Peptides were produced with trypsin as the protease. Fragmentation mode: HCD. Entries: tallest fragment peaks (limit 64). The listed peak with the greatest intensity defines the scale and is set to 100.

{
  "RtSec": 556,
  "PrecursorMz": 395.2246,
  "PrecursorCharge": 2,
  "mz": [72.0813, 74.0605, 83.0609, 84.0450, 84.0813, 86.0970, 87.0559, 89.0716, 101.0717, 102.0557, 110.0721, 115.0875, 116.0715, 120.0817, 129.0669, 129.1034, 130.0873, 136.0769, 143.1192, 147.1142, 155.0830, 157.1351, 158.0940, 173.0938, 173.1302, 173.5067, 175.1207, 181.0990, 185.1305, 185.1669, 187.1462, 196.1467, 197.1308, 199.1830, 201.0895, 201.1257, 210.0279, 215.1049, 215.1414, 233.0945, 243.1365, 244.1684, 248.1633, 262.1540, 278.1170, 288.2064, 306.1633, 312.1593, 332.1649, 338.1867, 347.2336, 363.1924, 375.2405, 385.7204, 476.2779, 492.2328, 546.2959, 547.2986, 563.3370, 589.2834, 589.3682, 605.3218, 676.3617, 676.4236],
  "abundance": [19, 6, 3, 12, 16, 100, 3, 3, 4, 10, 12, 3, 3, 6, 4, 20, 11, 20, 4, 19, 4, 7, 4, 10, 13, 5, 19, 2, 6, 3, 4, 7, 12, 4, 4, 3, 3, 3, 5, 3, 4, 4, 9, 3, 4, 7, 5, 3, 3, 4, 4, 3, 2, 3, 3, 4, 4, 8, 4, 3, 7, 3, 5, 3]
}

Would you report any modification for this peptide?
No, none to report.

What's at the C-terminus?
The residue is lysine (K).

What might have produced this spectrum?
IALEDTK (confidence 0.99)

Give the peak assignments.
immonium T (74.0605), immonium E-18 (84.0450), immonium K-17 (84.0813), immonium L/I (86.0970), immonium E (102.0557), y1-18 (129.1034), y1-17 (130.0873), y1 (147.1142), a2 (157.1351), b2 (185.1305), y2 (248.1633), y3 (363.1924), y4 (492.2328), y5 (605.3218), y6 (676.3617)

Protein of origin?
SIT4-associating protein SAP190 (SAP190, P36123), residues 625 to 631.

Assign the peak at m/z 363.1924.
The identity of the m/z 363.1924 peak is y3: the last 3 residues (DTK), charge 1+.

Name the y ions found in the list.
y1, y2, y3, y4, y5 and y6.

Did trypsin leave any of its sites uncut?
No missed sites.